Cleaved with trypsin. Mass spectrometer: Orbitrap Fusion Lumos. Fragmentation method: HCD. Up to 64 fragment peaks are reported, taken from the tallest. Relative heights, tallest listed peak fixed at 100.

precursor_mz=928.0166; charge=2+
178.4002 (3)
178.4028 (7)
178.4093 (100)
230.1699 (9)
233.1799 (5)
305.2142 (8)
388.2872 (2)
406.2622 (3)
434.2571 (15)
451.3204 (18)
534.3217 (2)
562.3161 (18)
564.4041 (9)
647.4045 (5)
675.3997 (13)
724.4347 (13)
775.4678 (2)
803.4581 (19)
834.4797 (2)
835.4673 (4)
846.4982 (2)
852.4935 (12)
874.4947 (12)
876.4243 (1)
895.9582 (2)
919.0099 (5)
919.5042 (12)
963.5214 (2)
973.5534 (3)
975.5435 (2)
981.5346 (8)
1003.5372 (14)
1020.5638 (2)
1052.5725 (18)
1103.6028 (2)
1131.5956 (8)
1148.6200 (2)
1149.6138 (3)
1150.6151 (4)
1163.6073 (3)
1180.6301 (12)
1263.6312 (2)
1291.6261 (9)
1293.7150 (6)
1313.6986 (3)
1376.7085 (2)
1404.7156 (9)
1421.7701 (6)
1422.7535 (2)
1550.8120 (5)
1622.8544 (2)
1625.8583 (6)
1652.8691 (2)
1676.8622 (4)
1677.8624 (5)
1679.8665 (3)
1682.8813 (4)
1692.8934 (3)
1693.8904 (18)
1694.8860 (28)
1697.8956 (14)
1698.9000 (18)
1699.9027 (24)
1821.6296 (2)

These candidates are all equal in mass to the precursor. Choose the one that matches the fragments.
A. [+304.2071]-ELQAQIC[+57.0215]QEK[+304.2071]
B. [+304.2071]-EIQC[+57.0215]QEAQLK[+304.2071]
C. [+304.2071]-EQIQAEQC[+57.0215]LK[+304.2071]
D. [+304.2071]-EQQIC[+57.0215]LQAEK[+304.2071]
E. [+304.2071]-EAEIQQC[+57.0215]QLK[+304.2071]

Which one? C, [+304.2071]-EQIQAEQC[+57.0215]LK[+304.2071]. Matched b and y ion counts: 8 for A, 8 for B, 18 for C, 8 for D and 8 for E.

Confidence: 0.99
Peak assignments:
b4+: 803.46
b2+: 562.32
y6+: 1052.57
y1+: 451.32
b1+: 434.26
b6+: 1003.54
b3+: 675.40
y3+: 724.43
b5+: 874.49
y4+: 852.49
y7+: 1180.63
precursor-NH3++: 919.50
y2+: 564.40
b8+: 1291.63
b9+: 1404.72
b7+: 1131.60
whole tag: 305.21
y5+: 981.53
y9+: 1421.77
y8+: 1293.72
a3+: 647.40
precursor-H2O++: 919.01
y4-NH3+: 835.47
y7-NH3+: 1163.61
a1+: 406.26
a8+: 1263.63
y4-H2O+: 834.48
a6+: 975.54
a4+: 775.47
a7+: 1103.60
a2+: 534.32
a5+: 846.50
a9+: 1376.71
y5-H2O+: 963.52